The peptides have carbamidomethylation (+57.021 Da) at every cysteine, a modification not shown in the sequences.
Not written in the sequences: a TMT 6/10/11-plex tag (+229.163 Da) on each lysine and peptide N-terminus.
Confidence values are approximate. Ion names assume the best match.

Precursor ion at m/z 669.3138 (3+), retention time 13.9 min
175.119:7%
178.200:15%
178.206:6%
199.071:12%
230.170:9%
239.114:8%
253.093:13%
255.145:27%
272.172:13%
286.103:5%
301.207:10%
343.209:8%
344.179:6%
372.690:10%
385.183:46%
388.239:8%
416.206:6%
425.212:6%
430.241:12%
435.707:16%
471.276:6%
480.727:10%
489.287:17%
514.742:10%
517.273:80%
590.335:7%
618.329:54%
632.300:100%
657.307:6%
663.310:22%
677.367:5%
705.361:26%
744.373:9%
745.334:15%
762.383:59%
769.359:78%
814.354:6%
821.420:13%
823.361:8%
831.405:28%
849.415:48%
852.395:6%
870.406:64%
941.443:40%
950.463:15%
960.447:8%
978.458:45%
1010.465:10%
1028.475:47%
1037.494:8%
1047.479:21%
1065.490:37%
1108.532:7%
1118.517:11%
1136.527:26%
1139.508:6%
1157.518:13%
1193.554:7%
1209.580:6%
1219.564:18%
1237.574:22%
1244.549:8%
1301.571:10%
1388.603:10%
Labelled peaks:
y1 175.119
y2 272.172
y3 343.209
y4 430.241
y5 517.273
y6 632.300
y7 769.359
y7²⁺ 385.183
y8 870.406
y8²⁺ 435.707
y9 941.443
y10 1028.475
y10²⁺ 514.742
y11 1157.518
y12 1244.549
y13 1301.571
y14 1388.603
b1 301.207
b2 388.239
b3 489.287
b4 618.329
b5 705.361
b6 762.383
b7 849.415
b8 978.458
b9 1065.490
b10 1136.527
b11 1237.574
b13²⁺ 745.334
y2-NH3 255.145
y8-H2O 852.395
y10-H2O 1010.465
y11-H2O 1139.508
b3-H2O 471.276
b6-H2O 744.373
b7-H2O 831.405
b8-H2O 960.447
b9-H2O 1047.479
b10-H2O 1118.517
b11-H2O 1219.564
b15-H2O²⁺ 823.361
a4 590.335
a5 677.367
a7 821.420
a8 950.463
a9 1037.494
a10 1108.532
a11 1209.580
precursor-H2O³⁺ 663.310
int. TH 239.114
int. HD 253.093
whole tag 230.170
Putative peptide: ASTESGSESATHDSSAPR
Reliability: secure
Other candidates: none in contention
Modified residues: only the fixed ones | Precursor mass error: +0.4 ppm | Share of listed intensity explained: 93% | Backbone bonds with an ion: 17 of 17 | Source protein: Small ribosomal subunit protein bS1m (Mrps28, Q9CY16) | Measured neutral mass: 2004.920 Da | Cleavage: one end was not made by the enzyme | Stretches of unproven order: none

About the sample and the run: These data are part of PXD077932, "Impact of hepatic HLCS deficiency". Organism of origin: Mus musculus. The sample: run type: fraction series; material: liver; genotype: Hlcs floxed; time: 24 h fasted; tmt mix: eGFP-injected control and iCre-injected Hlcs liver knockout; fraction: 22. The proteins underwent trypsin digestion. The measurements used Orbitrap Fusion Lumos as the mass spectrometer and HCD for fragmentation.